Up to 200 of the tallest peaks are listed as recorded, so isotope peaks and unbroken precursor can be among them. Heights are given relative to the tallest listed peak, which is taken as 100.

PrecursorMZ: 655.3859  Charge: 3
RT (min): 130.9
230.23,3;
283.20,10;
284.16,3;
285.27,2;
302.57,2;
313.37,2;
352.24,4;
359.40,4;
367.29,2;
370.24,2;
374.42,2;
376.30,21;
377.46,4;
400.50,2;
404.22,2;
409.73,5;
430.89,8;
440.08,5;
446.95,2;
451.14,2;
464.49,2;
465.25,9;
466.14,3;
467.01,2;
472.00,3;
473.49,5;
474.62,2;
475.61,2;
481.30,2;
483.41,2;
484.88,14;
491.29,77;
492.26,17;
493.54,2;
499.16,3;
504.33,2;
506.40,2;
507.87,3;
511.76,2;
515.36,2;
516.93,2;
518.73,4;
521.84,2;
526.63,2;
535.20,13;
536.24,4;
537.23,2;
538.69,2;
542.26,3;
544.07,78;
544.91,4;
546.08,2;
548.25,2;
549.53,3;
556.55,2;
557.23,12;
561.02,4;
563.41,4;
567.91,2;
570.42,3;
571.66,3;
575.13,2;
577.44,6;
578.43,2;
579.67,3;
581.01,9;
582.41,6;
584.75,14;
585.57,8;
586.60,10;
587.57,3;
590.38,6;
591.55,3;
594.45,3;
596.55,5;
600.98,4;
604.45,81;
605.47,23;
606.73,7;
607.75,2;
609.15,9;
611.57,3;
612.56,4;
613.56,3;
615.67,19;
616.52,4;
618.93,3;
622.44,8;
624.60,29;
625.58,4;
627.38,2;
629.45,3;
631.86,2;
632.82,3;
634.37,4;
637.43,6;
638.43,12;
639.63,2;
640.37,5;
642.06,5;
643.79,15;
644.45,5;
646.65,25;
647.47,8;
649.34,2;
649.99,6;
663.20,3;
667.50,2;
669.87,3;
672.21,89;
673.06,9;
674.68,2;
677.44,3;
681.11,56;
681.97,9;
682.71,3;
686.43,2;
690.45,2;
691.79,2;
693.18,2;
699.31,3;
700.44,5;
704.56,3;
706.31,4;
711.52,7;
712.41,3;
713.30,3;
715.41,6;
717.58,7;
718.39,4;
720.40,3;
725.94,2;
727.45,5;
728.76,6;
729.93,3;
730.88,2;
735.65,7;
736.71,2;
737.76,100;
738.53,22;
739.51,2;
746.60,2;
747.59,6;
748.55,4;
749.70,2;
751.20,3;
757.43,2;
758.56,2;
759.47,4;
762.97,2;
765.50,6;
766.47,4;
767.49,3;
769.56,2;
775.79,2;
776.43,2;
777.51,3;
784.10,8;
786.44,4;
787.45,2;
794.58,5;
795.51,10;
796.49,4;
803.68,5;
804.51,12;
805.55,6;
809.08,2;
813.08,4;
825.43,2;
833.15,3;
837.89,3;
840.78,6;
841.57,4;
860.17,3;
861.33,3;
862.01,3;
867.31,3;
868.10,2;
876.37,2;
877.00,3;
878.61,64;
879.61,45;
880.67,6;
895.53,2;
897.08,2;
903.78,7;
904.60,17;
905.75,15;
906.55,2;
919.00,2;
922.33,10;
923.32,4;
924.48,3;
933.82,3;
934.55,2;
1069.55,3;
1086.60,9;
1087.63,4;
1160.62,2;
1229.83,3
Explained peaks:
376.30 → y(1)
491.29 → y(2)
604.45 → y(3)
717.58 → y(4)
804.51 → y(5)
1086.60 → y(8)
544.07 → y(8) 2+
577.44 → b(3)
765.50 → b(5)
878.61 → b(6)
581.01 → b(9) 2+
624.60 → b(10) 2+
681.11 → b(11) 2+
737.76 → b(12) 2+
672.21 → b(11)-H2O 2+
377.46 → y(1) iso1
492.26 → y(2) iso1
578.43 → b(3) iso1
605.47 → y(3) iso1
718.39 → y(4) iso1
766.47 → b(5) iso1
805.55 → y(5) iso1
879.61 → b(6) iso1
1087.63 → y(8) iso1
What it could be:
  [TMT6plex]-SFLSTLPGQSLIDK[TMT6plex], probability 99%
Modified residues: a TMT 6/10/11-plex tag on the N-terminus and a TMT 6/10/11-plex tag on K14 | Elemental formula: C84[13C]8H152N18[15N]2O26 | Matched intensity: 49% | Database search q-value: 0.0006 | Protein's organism: Homo sapiens | Precursor neutral mass: 1963.136 Da | Order not shown by the fragments: S1-L3, S4-T5, P7-Q9

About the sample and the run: The sample derives from Homo sapiens. Peptides were generated by digestion with trypsin. The measurements used Orbitrap Fusion Lumos as the mass spectrometer and CID for fragmentation. MS2 resolution: low (0.5 m/z tolerance).